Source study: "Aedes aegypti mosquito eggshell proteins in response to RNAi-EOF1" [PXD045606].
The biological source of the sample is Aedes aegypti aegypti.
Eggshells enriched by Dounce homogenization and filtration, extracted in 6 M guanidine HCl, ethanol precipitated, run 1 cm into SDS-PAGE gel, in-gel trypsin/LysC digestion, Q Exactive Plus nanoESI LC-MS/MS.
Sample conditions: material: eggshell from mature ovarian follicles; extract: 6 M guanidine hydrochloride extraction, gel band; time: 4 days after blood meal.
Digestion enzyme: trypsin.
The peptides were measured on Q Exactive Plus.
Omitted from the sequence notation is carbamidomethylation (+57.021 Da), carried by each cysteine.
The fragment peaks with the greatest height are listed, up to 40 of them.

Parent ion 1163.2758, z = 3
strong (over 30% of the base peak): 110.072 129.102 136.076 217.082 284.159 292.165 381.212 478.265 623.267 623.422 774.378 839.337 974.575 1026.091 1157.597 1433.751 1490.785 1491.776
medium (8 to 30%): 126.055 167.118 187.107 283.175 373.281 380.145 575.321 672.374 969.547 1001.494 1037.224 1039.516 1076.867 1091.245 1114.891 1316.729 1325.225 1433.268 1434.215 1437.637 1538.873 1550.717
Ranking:
1. SEYKDTDQEELVLTGQISLNHLHVDHLLLK: high, 90%
PTMs: none
Formula: C154H247N41O51
Explained intensity: 60%
Protein's organism: Aedes aegypti
Measured neutral mass: 3486.806 Da
Order not fixed by the main ion series: S1-E2, T6-D7, Q8-V12, T14-I17, S18-L22, H23-D25, H26-L27, L28-K30
Labelled peaks: y1-H2O at 129.102, imm. Y at 136.076, precursor-NH3+++ at 1157.597, imm. H at 110.072, y5 at 623.422, int. YK at 292.165, b5 at 623.267, b7 at 839.337, y8 at 974.575, y18++ at 1026.091, b2 at 217.082, y26++ at 1490.785, y25++ at 1433.268, b12 at 1437.637, y3 at 373.281, y23-NH3++ at 1316.729, y28+++ at 1091.245, y17++ at 969.547, y23++ at 1325.225, b3 at 380.145, y13 at 1538.873, b13 at 1550.717